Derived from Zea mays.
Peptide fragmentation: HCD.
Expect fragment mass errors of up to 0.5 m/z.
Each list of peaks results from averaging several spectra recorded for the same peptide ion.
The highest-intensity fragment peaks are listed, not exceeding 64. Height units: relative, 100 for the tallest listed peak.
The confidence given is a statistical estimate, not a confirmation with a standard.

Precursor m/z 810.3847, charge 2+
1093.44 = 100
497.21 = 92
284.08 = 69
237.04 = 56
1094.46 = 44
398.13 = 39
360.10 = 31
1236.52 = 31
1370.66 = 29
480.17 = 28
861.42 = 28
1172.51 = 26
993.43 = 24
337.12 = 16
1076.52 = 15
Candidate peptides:
1. SYFETMQESELKK, 90%
Chemical formula: C71H110N16O25S
Monoisotopic mass: 1618.7549 Da
Share of listed intensity explained: 50%
Bond coverage: 4 of 12
Order not fixed by the main ion series: S1-F3, Q7-K13
Fragment matches:
398.13,b3
497.21,y8 2+
861.42,y7
1076.52,y9-NH3
1093.44,y9
1094.46,y9 M+1